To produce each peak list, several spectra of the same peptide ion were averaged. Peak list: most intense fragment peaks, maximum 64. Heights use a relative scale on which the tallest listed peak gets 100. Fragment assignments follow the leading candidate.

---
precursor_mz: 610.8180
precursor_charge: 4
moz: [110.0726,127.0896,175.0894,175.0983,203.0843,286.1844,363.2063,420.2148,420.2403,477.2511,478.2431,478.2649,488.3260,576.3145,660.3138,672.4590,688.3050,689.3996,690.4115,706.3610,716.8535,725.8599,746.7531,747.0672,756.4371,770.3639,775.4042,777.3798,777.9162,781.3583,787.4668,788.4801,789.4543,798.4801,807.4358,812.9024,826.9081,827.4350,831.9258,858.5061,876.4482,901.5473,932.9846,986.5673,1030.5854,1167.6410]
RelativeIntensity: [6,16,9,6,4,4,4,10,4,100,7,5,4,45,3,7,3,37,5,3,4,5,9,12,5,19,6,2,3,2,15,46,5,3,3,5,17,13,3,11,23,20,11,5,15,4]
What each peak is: 363.2063 [y3 +STR]; 420.2148 [y4 +G]; 477.2511 [y5 +G]; 576.3145 [y6 +V]; 689.3996 [y7 +L]; 788.4801 [y8 +V]; 901.5473 [y9 +I]; 1030.5854 [y10 +E]; 1167.6410 [y11 +H]; 746.7531 [y21^3]; 203.0843 [b2 +AM]; 688.3050 [b7]; 770.3639 [b14^2]; 826.9081 [b15^2 +I]; 876.4482 [b16^2 +V]; 932.9846 [b17^2 +L]; 175.0894 [a2]; 660.3138 [a7]; 110.0726 [imm H]; 690.4115 [y7 isotope]
Leading candidate: AMEDAGLEKSQIHEIVLVGGSTR, 99%
Mods: none | Molecular formula: C103H174N30O36S | Calculated monoisotopic mass: 2439.2428 Da | Matched intensity: 71%

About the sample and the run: organism=Zea mays. The method of fragmentation was CID.